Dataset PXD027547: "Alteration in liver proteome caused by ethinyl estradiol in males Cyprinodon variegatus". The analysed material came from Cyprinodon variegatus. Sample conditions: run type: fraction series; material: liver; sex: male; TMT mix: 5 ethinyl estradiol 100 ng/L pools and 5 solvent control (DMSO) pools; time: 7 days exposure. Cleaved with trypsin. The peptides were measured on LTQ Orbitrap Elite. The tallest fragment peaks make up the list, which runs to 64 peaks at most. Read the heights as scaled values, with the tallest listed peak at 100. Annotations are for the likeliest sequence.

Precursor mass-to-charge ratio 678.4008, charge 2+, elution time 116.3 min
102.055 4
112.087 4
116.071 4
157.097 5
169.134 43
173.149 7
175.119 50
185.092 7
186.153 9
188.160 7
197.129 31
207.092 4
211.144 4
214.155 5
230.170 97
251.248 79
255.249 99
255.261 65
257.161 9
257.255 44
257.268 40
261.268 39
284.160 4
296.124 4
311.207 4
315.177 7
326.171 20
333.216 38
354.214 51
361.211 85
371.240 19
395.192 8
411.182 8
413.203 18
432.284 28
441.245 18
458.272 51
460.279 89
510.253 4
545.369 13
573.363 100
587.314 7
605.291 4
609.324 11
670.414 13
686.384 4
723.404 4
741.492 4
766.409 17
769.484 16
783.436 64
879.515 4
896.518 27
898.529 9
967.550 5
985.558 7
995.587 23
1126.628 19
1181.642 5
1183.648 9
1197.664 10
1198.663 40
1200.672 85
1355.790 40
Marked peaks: 102.055 [E immonium], 112.087 [R-17 immonium], 157.097 [int(SP-28)], 169.134 [int(PV-28)], 175.119 [y1], 185.092 [int(SP)], 197.129 [int(PV)], 211.144 [int(IP)], 230.170 [intact tag], 257.161 [y2-17], 284.160 [int(SPV)], 326.171 [int(PVE)], 333.216 [a1], 354.214 [y3-17], 361.211 [b1], 371.240 [y3], 413.203 [int(PVES)], 432.284 [a2], 441.245 [y4-17], 458.272 [y4], 460.279 [b2], 510.253 [int(PVESP)], 545.369 [a3], 573.363 [b3], 587.314 [y5], 609.324 [int(PVESPV)], 670.414 [b4], 686.384 [y6], 741.492 [a5], 766.409 [y7-17], 769.484 [b5], 783.436 [y7], 896.518 [y8], 898.529 [b6], 967.550 [b7-18], 985.558 [b7], 995.587 [y9], 1355.790 [precursor]
Proposed peptide: (+229.16)-MVIPVESPVR (almost certain, 99%)
PTMs: a TMT 6/10/11-plex tag on the N-terminus
Calculated monoisotopic mass: 1354.7845 Da
Mass error: +1.8 ppm
Intensity explained: 63%
Bonds covered: 8 of 9
Source protein: Cytochrome c oxidase subunit 2 (COX2, A0A0N9LUI6)
Order taken from the database: P8-V9